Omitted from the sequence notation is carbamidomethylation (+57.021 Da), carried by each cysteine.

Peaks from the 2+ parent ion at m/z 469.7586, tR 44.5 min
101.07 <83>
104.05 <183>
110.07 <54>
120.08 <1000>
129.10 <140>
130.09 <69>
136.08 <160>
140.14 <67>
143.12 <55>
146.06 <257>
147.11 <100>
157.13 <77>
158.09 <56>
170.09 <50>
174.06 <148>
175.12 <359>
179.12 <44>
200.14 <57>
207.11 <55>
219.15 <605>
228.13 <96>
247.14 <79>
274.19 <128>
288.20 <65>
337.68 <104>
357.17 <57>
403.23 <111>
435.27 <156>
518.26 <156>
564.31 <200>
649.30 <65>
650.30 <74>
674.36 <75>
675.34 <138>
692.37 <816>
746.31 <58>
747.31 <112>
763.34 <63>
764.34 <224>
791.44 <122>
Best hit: FVQEFIR, 0.99
Elemental formula: C45H67N11O11 | Calculated monoisotopic mass: 937.5022 Da | Error: +0.5 ppm | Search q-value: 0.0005 | From protein: Adseverin-like (LOC116296709, A0A6P8I6H3) | Location: 703-709 | Order taken from the database: none
Peaks accounted for:
ion	m/z
F immonium	120.08
y5+	692.37
a2+	219.15
y1+	175.12
y4+	564.31
y3+	435.27
internal QEFI	518.26
y5-NH3+	675.34
y6+	791.44
y5-H2O++	337.68
internal VQ	228.13
Q immonium	101.07
b2+	247.14
y5-H2O+	674.36
y2+	288.20
internal VQE	357.17
internal VQ-CO	200.14
y1-NH3+	158.09

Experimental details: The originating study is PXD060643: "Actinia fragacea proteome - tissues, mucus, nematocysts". Sample organism: Actinia fragacea. SDT lysis with sonication (tissues homogenised), FASP with trypsin digestion, C18 desalting; nano-LC-MS/MS on PepMap C18 column, Q Exactive HF, positive mode, data-dependent top-15 acquisition. Sample details: material: nematocysts; extract: SDT buffer protein extract, trypsin digest. The protein sample was treated with trypsin for digestion. Acquisition was done on Q Exactive HF.